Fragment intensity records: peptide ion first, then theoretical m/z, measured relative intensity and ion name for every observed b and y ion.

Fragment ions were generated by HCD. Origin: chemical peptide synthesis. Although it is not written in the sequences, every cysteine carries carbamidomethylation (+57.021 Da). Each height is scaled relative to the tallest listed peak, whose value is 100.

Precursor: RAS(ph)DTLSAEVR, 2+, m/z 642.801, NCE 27
175.119   34 (y1)
228.146   29 (b2)
274.187   100 (y2)
395.144   4 (b3)
403.230   6 (y3)
474.267   4 (y4)
510.171   32 (b4)
561.299   20 (y5)
611.219   5 (b5)
674.383   12 (y6)
724.303   4 (b6)
775.431   64 (y7)
882.372   4 (b8)
890.458   40 (y8)
1011.414   56 (b9)
1057.456   15 (y9)
1110.483   10 (b10)

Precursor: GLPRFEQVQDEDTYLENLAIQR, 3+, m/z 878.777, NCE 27
171.113   4 (b2)
175.119   22 (y1)
303.178   39 (y2)
414.722   4 (b7²⁺)
416.262   36 (y3)
424.267   6 (b4)
464.256   4 (b8²⁺)
487.299   68 (y4)
528.285   3 (b9²⁺)
560.311   3 (y9²⁺)
571.335   4 (b5)
585.799   3 (b10²⁺)
600.383   25 (y5)
650.320   5 (b11²⁺)
700.378   14 (b6)
707.833   3 (b12²⁺)
714.426   66 (y6)
758.357   19 (b13²⁺)
828.436   30 (b7)
839.889   7 (b14²⁺)
843.468   100 (y7)
854.413   5 (y14²⁺)
927.505   40 (b8)
956.552   82 (y8)
1055.563   23 (b9)
1074.516   6 (b18²⁺)
1119.616   41 (y9)
1170.590   16 (b10)
1220.663   16 (y10)
1232.609   6 (y20²⁺)
1299.633   9 (b11)
1335.690   15 (y11)
1414.660   10 (b12)
1515.707   10 (b13)
1579.760   8 (y13)

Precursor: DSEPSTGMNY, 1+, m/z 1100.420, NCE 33
182.081   4 (y1)
203.066   14 (b2)
296.124   65 (y2)
332.109   18 (b3)
427.165   11 (y3)
429.162   11 (b4)
484.186   5 (y4)
516.194   2 (b5)
585.234   20 (y5)
617.241   3 (b6)
672.266   10 (y6)
674.263   18 (b7)
769.319   100 (y7)
805.303   9 (b8)

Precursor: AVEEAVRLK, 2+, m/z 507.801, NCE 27
147.113   19 (y1)
171.113   45 (b2)
260.197   6 (y2)
300.155   10 (b3)
358.227   2 (y6²⁺)
378.206   3 (b7²⁺)
416.298   10 (y3)
422.748   58 (y7²⁺)
429.198   5 (b4)
472.282   21 (y8²⁺)
500.235   4 (b5)
515.366   16 (y4)
586.404   30 (y5)
599.304   2 (b6)
715.446   43 (y6)
755.405   7 (b7)
844.489   100 (y7)
868.489   10 (b8)
943.557   2 (y8)

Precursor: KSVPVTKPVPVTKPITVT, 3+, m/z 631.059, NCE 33
120.066   39 (y1)
216.134   18 (b2)
219.134   23 (y2)
315.203   75 (b3)
320.182   5 (y3)
412.255   11 (b4)
419.263   20 (b8²⁺)
468.797   32 (b9²⁺)
478.295   48 (y9²⁺)
511.324   23 (b5)
530.318   48 (y5)
576.355   9 (y11²⁺)
612.372   29 (b6)
617.382   5 (b12²⁺)
640.403   20 (y12²⁺)
658.413   14 (y6)
681.429   14 (b13²⁺)
690.927   5 (y13²⁺)
729.956   18 (b14²⁺)
740.466   57 (b7)
759.461   34 (y7)
786.498   5 (b15²⁺)
788.987   50 (y15²⁺)
837.022   5 (b16²⁺)
837.519   29 (b8)
838.521   11 (y16²⁺)
858.529   12 (y8)
882.037   7 (y17²⁺)
936.588   48 (b9)
955.582   100 (y9)
1033.641   7 (b10)
1054.651   5 (y10)
1151.703   39 (y11)
1233.757   5 (b12)

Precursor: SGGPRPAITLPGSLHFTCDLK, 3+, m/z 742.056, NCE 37
147.113   61 (y1)
202.082   4 (b3)
260.197   69 (y2)
312.167   5 (b7²⁺)
375.224   7 (y3)
419.233   13 (b9²⁺)
455.236   16 (b5)
460.718   10 (y7²⁺)
517.260   5 (y8²⁺)
535.254   15 (y4)
560.776   4 (y9²⁺)
623.326   42 (b7)
636.302   33 (y5)
637.814   17 (y11²⁺)
721.399   18 (b15²⁺)
736.410   50 (b8)
783.371   47 (y6)
836.940   5 (y15²⁺)
837.458   100 (b9)
920.429   31 (y7)
950.542   86 (b10)
982.986   16 (b19²⁺)
1033.514   6 (y8)
1104.616   7 (b12)
1120.546   6 (y9)
1177.567   14 (y10)
1191.648   15 (b13)
1274.620   46 (y11)
1304.732   35 (b14)

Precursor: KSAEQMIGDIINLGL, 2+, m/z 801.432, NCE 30
132.102   9 (y1)
189.123   19 (y2)
216.134   2 (b2)
287.171   3 (b3)
302.207   35 (y3)
394.702   5 (b7²⁺)
480.726   28 (b9²⁺)
529.334   6 (y5)
537.268   40 (b10²⁺)
544.273   12 (b5)
593.810   22 (b11²⁺)
650.832   30 (b12²⁺)
675.313   26 (b6)
707.374   72 (b13²⁺)
735.885   6 (b14²⁺)
788.397   54 (b7)
814.467   3 (y8)
845.419   8 (b8)
927.551   2 (y9)
960.445   66 (b9)
1073.530   100 (b10)
1186.614   55 (b11)
1300.657   37 (b12)
1413.741   1 (b13)

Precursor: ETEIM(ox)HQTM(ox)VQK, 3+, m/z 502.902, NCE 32
147.113   34 (y1)
231.098   14 (b2)
275.171   23 (y2)
374.240   16 (y3)
444.224   61 (y7²⁺)
517.742   100 (y8²⁺)
521.275   15 (y4)
574.284   59 (y9²⁺)
622.323   30 (y5)
638.805   37 (y10²⁺)
689.329   7 (y11²⁺)
750.381   34 (y6)
887.440   27 (y7)

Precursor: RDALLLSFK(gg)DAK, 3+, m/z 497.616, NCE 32
147.113   7 (y1)
218.150   15 (y2)
272.135   1 (b2)
285.174   1 (b5²⁺)
333.177   11 (y3)
343.172   9 (b3)
361.695   3 (y5²⁺)
385.232   2 (b7²⁺)
405.211   3 (y6²⁺)
456.257   58 (b4)
461.753   2 (y7²⁺)
518.295   2 (y8²⁺)
569.341   100 (b5)
575.315   21 (y4)
682.425   23 (b6)
722.383   21 (y5)
769.457   7 (b7)
809.415   58 (y6)
916.525   2 (b8)
922.499   16 (y7)

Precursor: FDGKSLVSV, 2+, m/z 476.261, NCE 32
118.086   46 (y1)
205.118   100 (y2)
263.103   20 (b2)
304.187   2 (y3)
320.124   4 (b3)
417.721   3 (b8²⁺)
448.219   6 (b4)
535.251   12 (b5)
648.335   27 (b6)
689.419   19 (y7)
747.404   22 (b7)
804.446   16 (y8)
834.436   6 (b8)

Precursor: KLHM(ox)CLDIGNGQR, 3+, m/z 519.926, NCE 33
175.119   18 (y1)
242.186   3 (b2)
263.644   2 (b4²⁺)
303.178   3 (y2)
322.677   3 (y6²⁺)
343.659   9 (b5²⁺)
360.199   13 (y3)
379.245   9 (b3)
400.201   9 (b6²⁺)
457.715   57 (b7²⁺)
474.242   21 (y4)
526.281   3 (b4)
531.263   100 (y5)
542.768   2 (b9²⁺)
644.347   29 (y6)
686.311   3 (b5)
759.374   24 (y7)
799.395   2 (b6)
872.458   2 (y8)
914.422   13 (b7)

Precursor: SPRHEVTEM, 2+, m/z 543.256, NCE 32
150.058   38 (y1)
185.092   6 (b2)
239.630   5 (b4²⁺)
279.101   8 (y2)
304.151   58 (b5²⁺)
341.193   15 (b3)
353.685   52 (b6²⁺)
380.149   13 (y3)
404.209   50 (b7²⁺)
468.730   57 (b8²⁺)
478.252   32 (b4)
499.740   2 (y8²⁺)
607.295   100 (b5)
706.363   82 (b6)
807.411   34 (b7)
901.420   2 (y7)
936.453   32 (b8)

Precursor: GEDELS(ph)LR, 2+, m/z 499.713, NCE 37
175.119   85 (y1)
187.071   100 (b2)
288.203   43 (y2)
302.098   27 (b3)
455.201   20 (y3)
812.355   9 (y6)

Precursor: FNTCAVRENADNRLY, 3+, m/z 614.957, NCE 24
182.081   32 (y1)
262.119   32 (b2)
295.165   5 (y2)
363.166   7 (b3)
433.212   2 (y7²⁺)
565.309   14 (y4)
575.784   21 (y9²⁺)
625.318   18 (y10²⁺)
660.836   31 (y11²⁺)
680.336   6 (y5)
740.852   47 (y12²⁺)
751.373   6 (y6)
791.376   100 (y13²⁺)
848.397   27 (y14²⁺)
849.404   8 (b7)